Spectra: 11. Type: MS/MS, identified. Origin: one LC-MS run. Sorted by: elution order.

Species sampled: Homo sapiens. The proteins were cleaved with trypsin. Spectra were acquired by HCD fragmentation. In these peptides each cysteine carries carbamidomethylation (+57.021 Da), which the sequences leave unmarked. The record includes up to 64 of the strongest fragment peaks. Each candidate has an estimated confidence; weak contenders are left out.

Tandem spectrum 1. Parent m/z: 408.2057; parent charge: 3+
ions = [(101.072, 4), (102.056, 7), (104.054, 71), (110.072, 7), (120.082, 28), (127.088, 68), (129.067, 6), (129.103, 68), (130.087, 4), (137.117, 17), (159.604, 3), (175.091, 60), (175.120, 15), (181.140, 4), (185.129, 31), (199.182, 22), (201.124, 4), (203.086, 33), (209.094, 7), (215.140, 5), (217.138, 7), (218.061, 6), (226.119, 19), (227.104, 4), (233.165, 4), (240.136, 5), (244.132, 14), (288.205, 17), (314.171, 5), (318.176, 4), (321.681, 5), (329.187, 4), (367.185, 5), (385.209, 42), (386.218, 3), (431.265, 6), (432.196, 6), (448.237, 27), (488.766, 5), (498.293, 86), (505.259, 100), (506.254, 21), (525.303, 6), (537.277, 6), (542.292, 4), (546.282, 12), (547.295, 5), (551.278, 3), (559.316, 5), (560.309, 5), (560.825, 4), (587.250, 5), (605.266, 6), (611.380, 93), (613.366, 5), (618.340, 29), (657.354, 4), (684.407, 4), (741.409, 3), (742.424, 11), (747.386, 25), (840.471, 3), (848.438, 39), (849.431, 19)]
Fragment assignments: immonium E 102.056, immonium M 104.054, y(1) 175.120, y(2) 288.205, y(3) 448.237, y(8)^2 488.766, y(4) 505.259, y(9)-18^2 537.277, y(9)^2 546.282, b(5)-18 587.250, b(5) 605.266, y(5) 618.340, y(6) 747.386, y(7) 848.438
Best candidate: MDKTELGCLR [almost certain]

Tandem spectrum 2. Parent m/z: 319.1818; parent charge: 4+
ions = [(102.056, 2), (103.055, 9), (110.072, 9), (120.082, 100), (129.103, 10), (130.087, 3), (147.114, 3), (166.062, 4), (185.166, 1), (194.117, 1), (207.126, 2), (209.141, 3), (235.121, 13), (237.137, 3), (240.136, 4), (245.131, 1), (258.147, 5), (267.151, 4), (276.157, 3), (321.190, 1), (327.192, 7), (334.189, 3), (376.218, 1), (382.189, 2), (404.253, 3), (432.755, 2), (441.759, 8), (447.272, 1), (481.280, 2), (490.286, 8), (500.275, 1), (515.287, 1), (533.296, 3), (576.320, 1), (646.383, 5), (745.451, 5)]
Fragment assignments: immonium E 102.056, immonium H 110.072, immonium F 120.082, y(1)-18 129.103, y(1)-17 130.087, y(1) 147.114, y(3)-17^2 194.117, int PH-28 207.126, int HV-28 209.141, int PH 235.121, int HV 237.137, int FP 245.131, y(2)-18 258.147, y(4)^2 267.151, y(2) 276.157, y(8)^3 327.192, int PHV 334.189, y(9)^3 376.218, int FPH 382.189, y(3) 404.253, y(7)-18^2 432.755, y(7)^2 441.759, int PHVL 447.272, y(8)-18^2 481.280, y(8)^2 490.286, int LEKE 500.275, y(4)-18 515.287, y(4) 533.296, int PHVLE 576.320, y(5) 646.383, y(6) 745.451
Best candidate: FFPHVLEKEK [almost certain]

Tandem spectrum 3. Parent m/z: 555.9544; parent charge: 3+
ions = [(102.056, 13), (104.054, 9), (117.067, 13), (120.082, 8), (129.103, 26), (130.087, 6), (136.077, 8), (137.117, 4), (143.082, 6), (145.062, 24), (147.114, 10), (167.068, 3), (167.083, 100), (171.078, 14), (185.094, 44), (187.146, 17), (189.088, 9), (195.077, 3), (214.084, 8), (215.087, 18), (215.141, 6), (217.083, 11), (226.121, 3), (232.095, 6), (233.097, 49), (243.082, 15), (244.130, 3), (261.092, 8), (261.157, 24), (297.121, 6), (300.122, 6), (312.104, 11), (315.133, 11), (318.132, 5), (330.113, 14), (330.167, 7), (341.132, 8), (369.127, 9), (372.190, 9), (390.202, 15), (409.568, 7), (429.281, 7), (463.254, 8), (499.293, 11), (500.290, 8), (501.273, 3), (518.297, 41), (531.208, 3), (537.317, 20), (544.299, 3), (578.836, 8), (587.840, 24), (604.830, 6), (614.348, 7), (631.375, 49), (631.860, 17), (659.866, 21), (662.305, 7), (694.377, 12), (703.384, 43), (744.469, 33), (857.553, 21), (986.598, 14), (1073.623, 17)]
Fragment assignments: a(1) 102.056, immonium M 104.054, int SG-28 117.067, y(1)-18 129.103, y(1)-17 130.087, int SG 145.062, y(1) 147.114, int ST-18 171.078, int ST 189.088, int SGS-18 214.084, int SE 217.083, int SGS 232.095, a(2) 233.097, b(2)-18 243.082, y(2)-17 244.130, b(2) 261.092, y(2) 261.157, int TSE-18 300.122, int TSE 318.132, b(3)-18 330.113, int SEL 330.167, y(3)-18 372.190, y(3) 390.202, y(7)^2 429.281, y(4)-18 500.290, y(4)-17 501.273, y(4) 518.297, y(9)^2 537.317, y(10)-18^2 578.836, y(10)^2 587.840, y(5)-17 614.348, y(5) 631.375, y(12)^2 659.866, y(13)-18^2 694.377, y(13)^2 703.384, y(6) 744.469, y(7) 857.553, y(8) 986.598, y(9) 1073.623
Best candidate: EMSGSTSELLIKENK [almost certain]

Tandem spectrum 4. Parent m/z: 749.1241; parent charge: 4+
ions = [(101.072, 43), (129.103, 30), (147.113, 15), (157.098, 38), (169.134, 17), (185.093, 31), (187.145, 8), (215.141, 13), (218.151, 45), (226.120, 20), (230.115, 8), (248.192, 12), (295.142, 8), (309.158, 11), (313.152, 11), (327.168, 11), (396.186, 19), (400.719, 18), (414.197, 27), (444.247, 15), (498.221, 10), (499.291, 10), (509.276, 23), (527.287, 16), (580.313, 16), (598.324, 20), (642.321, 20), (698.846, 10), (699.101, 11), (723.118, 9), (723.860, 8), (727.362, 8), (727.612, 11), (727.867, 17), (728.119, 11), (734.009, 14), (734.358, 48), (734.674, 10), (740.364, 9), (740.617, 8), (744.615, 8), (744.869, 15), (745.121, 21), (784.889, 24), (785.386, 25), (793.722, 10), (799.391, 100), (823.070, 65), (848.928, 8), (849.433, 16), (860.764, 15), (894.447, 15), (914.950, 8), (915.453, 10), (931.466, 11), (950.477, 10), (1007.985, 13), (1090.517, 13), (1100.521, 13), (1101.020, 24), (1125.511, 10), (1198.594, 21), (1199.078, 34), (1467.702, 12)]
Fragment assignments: immonium Q 101.072, y(1)-18 129.103, y(1) 147.113, a(2) 157.098, b(2) 185.093, int TL-28 187.145, int TL 215.141, y(2) 218.151, int PQ 226.120, int QT 230.115, b(3)-18 295.142, int PQT-18 309.158, b(3) 313.152, int PQT 327.168, b(4)-18 396.186, y(7)^2 400.719, b(4) 414.197, y(4) 444.247, int PVGED 498.221, a(5) 499.291, b(5)-18 509.276, b(5) 527.287, b(6)-18 580.313, b(6) 598.324, y(12)^2 642.321, y(28)^4 727.362, y(28)^4+i 727.612, y(28)^4+2i 727.867, y(28)^4+3i 728.119, y(21)^3 734.009, y(14)^2 734.358, precursor-18^4 744.615, precursor-17^4 744.869, precursor-17^4+i 745.121, y(15)^2 784.889, y(15)^2+i 785.386, y(23)^3 799.391, y(24)^3 823.070, y(16)^2 848.928, y(16)^2+i 849.433, y(25)^3 860.764, y(26)^3 894.447, y(8) 915.453, b(19)-17^2 931.466, y(21)^2 1100.521, y(21)^2+i 1101.020, y(23)^2 1198.594, y(14) 1467.702
Best candidate: SPQTLAPVGEDAMKTPSPAAEDAREPEAK [almost certain]

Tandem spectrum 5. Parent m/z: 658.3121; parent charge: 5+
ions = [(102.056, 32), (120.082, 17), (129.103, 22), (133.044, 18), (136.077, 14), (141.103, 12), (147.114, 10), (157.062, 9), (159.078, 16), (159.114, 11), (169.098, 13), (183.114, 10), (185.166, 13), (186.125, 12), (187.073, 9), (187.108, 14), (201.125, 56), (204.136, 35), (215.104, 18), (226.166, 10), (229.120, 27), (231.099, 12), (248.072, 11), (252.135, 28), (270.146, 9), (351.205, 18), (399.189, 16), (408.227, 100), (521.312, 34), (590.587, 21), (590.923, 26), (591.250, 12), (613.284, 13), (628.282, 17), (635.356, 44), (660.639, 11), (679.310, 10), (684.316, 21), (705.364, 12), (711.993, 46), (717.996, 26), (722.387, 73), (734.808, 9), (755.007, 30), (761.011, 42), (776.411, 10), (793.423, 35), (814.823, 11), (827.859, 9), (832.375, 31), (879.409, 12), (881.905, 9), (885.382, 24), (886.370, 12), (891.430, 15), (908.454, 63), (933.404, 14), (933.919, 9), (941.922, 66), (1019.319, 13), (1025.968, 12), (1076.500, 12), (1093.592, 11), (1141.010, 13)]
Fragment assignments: immonium E 102.056, immonium F 120.082, y(1)-18 129.103, immonium C(cam) 133.044, int PA-28 141.103, y(1) 147.114, int AS 159.078, int PA 169.098, y(2)-18 186.125, int DA 187.073, y(2)-17 187.108, a(2) 201.125, y(2) 204.136, int VD 215.104, b(2) 229.120, int TE 231.099, int PAT-18 252.135, int PAT 270.146, y(3) 351.205, int PATE 399.189, y(4) 408.227, y(5) 521.312, b(14)^3 590.587, b(14)^3+i 590.923, int PATEVD 613.284, b(15)^3 628.282, y(6) 635.356, b(16)^3 660.639, b(17)^3 684.316, y(7)-17 705.364, b(18)^3 717.996, y(7) 722.387, b(19)^3 761.011, y(8) 793.423, b(13)^2 827.859, b(21)^3 832.375, b(14)^2 885.382, y(9)-17 891.430, y(9) 908.454, b(15)-17^2 933.404, b(15)^2 941.922, b(17)^2 1025.968, b(18)^2 1076.500, b(19)^2 1141.010
Best candidate: DLEKEQNCEEKNHDLPATEVDASNIGFGK [almost certain]

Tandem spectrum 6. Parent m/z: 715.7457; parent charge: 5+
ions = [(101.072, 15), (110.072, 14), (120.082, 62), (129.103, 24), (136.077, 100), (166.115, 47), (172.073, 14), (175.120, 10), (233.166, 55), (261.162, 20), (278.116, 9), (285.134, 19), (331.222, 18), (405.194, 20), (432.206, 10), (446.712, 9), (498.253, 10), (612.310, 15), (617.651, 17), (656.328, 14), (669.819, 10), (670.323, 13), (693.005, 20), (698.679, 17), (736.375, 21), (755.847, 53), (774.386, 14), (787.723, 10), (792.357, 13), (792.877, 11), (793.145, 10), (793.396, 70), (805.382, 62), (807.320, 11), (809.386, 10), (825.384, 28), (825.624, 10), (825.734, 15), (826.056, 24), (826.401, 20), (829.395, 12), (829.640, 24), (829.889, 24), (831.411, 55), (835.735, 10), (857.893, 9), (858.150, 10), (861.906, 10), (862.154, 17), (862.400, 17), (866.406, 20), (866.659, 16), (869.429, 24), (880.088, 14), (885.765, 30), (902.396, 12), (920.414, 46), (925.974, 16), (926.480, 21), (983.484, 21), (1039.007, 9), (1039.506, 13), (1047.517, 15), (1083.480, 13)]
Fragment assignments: immonium Q 101.072, immonium H 110.072, immonium F 120.082, immonium Y 136.077, y(2)^2 166.115, int NG 172.073, y(1) 175.120, a(2) 233.166, b(2) 261.162, int YN 278.116, int FH 285.134, y(2) 331.222, int FFH 432.206, y(8)^2 498.253, y(10)^2 612.310, y(16)^3 617.651, y(11)^2 669.819, y(11)^2+i 670.323, y(18)^3 698.679, y(19)^3 736.375, y(13)^2 755.847, y(20)^3 774.386, b(6) 792.357, y(21)^3 793.396, y(14)^2 805.382, y(22)^3 831.411, y(15)^2 869.429, y(23)^3 885.765, b(7)-18 902.396, b(7) 920.414, y(16)^2 925.974, y(16)^2+i 926.480, y(18)-17^2 1039.007, y(18)-17^2+i 1039.506, y(18)^2 1047.517, b(8) 1083.480
Best candidate: LFFHCSQYNGNLQDLKVGDDVEFEVSSDRR [almost certain]

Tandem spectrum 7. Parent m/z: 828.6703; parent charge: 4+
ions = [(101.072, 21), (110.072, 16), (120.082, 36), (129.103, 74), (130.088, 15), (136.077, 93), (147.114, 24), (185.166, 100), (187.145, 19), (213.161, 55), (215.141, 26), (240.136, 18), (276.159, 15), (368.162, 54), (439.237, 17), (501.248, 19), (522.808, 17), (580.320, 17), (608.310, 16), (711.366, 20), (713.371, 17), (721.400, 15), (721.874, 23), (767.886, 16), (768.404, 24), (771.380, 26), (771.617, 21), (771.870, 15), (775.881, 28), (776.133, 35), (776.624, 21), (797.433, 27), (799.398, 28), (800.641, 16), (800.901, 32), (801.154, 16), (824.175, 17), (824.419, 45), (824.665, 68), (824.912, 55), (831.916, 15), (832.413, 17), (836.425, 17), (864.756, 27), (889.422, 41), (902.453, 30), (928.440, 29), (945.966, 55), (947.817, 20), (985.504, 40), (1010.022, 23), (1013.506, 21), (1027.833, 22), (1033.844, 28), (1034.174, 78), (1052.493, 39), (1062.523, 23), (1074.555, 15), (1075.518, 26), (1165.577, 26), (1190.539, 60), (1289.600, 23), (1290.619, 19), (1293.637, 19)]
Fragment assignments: immonium Q 101.072, immonium H 110.072, y(1)-18 129.103, y(1)-17 130.088, y(1) 147.114, a(2) 185.166, b(2) 213.161, y(2) 276.159, y(8)^2 522.808, y(9)^2 580.320, b(5) 608.310, b(12)^2 711.366, b(6) 721.400, y(12)^2 767.886, precursor-18^4 824.175, precursor-17^4 824.419, precursor-17^4+i 824.665, precursor-17^4+2i 824.912, y(13)^2 831.916, y(13)^2+i 832.413, b(7) 836.425, y(14)^2 889.422, y(15)^2 945.966, y(23)^3 947.817, y(16)^2 1010.022, y(25)^3 1033.844, y(25)^3+i 1034.174, b(9) 1052.493, b(10) 1165.577, b(20)-17^2 1190.539, b(11) 1293.637
Best candidate: LVEEHLDSEIQKLDQMDEDELERLKEK [almost certain]

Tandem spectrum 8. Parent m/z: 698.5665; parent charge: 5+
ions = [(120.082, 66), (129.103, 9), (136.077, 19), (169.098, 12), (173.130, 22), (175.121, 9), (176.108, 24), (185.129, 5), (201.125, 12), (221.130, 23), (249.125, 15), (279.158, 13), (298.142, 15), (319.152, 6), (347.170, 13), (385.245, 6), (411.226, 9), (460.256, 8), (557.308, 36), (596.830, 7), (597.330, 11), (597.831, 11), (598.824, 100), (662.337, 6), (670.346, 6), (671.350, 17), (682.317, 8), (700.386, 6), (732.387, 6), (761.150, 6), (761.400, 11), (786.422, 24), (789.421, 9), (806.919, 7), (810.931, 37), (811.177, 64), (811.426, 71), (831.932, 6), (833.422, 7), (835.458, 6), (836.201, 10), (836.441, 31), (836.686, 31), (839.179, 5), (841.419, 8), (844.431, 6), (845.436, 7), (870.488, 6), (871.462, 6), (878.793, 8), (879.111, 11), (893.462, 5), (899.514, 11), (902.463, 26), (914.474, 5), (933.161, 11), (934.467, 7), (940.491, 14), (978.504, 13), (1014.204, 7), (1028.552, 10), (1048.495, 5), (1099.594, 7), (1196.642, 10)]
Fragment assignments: immonium F 120.082, y(1) 175.121, a(2) 221.130, b(2) 249.125, y(5)^2 279.158, y(3) 347.170, int PELA 411.226, y(4) 460.256, y(5) 557.308, y(11)^2 597.831, y(6) 671.350, b(23)^3 878.793, b(24)^3 902.463, y(25)^3 933.161, y(27)^3 1014.204
Best candidate: FTSLDKGENGTLSREDFQRIPELAINPLGDR [highly likely]

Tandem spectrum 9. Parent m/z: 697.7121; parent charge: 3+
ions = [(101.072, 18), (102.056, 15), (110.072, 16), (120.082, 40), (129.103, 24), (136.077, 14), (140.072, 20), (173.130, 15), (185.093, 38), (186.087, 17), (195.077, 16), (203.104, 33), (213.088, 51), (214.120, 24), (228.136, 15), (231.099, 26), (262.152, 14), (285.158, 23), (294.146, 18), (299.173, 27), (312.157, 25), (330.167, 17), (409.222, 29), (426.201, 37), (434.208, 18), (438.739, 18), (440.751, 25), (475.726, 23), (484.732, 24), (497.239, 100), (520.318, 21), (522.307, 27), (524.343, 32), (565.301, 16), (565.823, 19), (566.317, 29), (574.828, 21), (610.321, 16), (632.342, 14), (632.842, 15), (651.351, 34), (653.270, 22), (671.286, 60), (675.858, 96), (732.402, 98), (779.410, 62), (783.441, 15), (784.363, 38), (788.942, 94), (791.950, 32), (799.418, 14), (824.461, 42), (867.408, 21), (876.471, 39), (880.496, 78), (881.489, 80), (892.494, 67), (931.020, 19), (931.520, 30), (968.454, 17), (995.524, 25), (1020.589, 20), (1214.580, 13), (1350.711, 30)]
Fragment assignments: immonium Q 101.072, a(1) 102.056, immonium F 120.082, int NA 186.087, a(2) 203.104, b(2)-18 213.088, int VN 214.120, b(2) 231.099, y(2) 262.152, int VNA 285.158, int NAL 299.173, b(3)-18 312.157, b(3) 330.167, y(3) 409.222, b(4)-18 426.201, b(5)-18 497.239, y(4) 522.307, y(9)-18^2 565.823, y(9)-17^2 566.317, y(9)^2 574.828, b(6)-18 610.321, y(10)^2 632.342, y(10)^2+i 632.842, y(5) 651.351, y(11)^2 675.858, y(12)^2 732.402, y(6) 779.410, y(13)^2 788.942, y(14)^2 824.461, y(15)^2 881.489, y(7) 892.494, y(16)^2 931.020, y(16)^2+i 931.520, y(8) 1020.589, y(11) 1350.711
Best candidate: ETVNALISDQKLQEIFSR [almost certain]
Probably co-isolated: HSVESMITTLDPGMAPYIK [z=3] - y(4) 520.318, b(6) 671.286, y(8) 876.471, b(11) 1214.580

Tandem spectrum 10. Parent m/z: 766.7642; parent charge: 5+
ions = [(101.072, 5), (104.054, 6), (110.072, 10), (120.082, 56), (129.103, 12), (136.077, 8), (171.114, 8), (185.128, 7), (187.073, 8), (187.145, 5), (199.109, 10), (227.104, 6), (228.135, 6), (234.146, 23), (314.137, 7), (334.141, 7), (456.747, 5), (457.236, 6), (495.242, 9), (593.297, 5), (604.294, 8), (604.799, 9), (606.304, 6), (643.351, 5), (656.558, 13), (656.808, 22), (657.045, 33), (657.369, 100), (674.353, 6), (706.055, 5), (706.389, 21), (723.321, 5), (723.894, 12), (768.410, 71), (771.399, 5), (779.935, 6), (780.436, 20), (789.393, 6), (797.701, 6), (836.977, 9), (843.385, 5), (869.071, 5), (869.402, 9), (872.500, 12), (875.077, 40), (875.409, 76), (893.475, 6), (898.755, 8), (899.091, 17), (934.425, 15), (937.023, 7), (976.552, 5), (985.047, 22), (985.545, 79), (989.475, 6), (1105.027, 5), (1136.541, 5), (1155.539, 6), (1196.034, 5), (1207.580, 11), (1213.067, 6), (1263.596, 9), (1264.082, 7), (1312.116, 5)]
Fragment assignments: immonium Q 101.072, immonium M 104.054, immonium H 110.072, immonium F 120.082, y(1)-18 129.103, y(2) 234.146, int PTD 314.137, b(8)^2 495.242, y(5) 593.297, b(10)^2 604.294, b(10)^2+i 604.799, b(5) 643.351, b(6) 771.399, y(23)^3 875.077, y(23)^3+i 875.409, y(24)^3 898.755, y(24)^3+i 899.091, y(8) 934.425, b(8) 989.475, y(19)^2 1105.027, b(9) 1136.541, y(20)^2 1155.539, b(10) 1207.580, y(21)^2 1213.067, y(22)^2 1263.596, y(23)^2 1312.116
Best candidate: HKFMVQSMFAPTDTSDMEAVWKEAKPEDLMDSK [highly likely]

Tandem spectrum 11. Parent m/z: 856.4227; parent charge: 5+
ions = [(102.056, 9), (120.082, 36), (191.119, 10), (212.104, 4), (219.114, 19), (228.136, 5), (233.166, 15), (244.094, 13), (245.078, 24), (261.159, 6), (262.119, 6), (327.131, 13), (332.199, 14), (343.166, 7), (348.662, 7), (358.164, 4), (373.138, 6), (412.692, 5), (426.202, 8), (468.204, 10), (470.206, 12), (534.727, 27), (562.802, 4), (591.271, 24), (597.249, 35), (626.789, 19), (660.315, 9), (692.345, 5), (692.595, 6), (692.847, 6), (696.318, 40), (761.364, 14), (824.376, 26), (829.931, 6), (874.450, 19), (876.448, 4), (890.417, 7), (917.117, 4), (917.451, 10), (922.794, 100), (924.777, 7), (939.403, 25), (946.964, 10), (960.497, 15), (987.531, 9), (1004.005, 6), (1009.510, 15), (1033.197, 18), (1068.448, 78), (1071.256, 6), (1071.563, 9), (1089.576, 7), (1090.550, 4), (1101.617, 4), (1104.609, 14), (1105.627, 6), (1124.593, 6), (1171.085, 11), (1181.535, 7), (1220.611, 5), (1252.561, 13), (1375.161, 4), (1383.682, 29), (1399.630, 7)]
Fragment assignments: immonium E 102.056, immonium F 120.082, int AF-28 191.119, int PN 212.104, int AF 219.114, int VQ 228.136, int QD 244.094, int DE 245.078, y(3) 261.159, int PND 327.131, int IAF 332.199, int VQD 343.166, b(6)^2 348.662, int DEI 358.164, int QDE 373.138, b(7)^2 412.692, int PNDV 426.202, b(4) 468.204, b(8)^2 470.206, b(9)^2 534.727, y(11)^2 562.802, b(10)^2 591.271, b(5) 597.249, b(11)^2 626.789, y(7) 660.315, y(13)-18^2 692.847, b(6) 696.318, y(8) 761.364, b(7) 824.376, y(15)^2 829.931, y(9) 874.450, y(24)^3 922.794, b(8) 939.403, y(10) 987.531, y(26)^3 1009.510, y(27)^3 1033.197, b(9) 1068.448, y(11) 1124.593, y(20)^2 1171.085, b(10) 1181.535, y(21)^2 1220.611, b(11) 1252.561, y(24)-17^2 1375.161, y(24)^2 1383.682, b(12) 1399.630
Best candidate: HACVEVQDEIAFIPNDVYFEKDKQMFHIITGPNMGGK [almost certain]